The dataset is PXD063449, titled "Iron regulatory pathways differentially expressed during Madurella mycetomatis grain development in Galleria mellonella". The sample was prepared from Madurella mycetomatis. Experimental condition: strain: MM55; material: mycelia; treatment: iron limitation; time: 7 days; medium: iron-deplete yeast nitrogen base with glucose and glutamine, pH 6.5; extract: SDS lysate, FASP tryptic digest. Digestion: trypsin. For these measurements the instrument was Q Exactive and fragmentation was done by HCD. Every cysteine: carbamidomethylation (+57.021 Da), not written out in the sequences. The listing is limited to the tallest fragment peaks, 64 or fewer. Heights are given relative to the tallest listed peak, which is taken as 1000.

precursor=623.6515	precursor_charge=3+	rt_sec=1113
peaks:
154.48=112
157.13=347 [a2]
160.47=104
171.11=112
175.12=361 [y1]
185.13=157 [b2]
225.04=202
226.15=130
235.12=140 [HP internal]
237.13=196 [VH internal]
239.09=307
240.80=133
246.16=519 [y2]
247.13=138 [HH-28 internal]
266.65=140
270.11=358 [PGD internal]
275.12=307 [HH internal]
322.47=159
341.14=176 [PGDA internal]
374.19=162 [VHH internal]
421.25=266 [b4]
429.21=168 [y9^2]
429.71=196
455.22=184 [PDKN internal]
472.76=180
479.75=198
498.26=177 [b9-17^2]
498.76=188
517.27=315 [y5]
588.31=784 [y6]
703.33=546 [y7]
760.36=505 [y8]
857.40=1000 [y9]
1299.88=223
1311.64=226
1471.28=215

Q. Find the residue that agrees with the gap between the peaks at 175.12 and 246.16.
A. Peak-to-peak difference 71.04; matches alanine (A), residue mass 71.04.

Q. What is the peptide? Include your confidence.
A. AIVHHPDKNPGDAAAEAR (prob. 99%)

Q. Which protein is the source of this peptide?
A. DnaJ subfamily C member 7 (MMYC01_206586, A0A175W0K6), residues 585 to 602.

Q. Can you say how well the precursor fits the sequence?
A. Theory gives m/z 623.6502; the error is then +2.0 ppm.

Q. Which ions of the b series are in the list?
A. b2 and b4.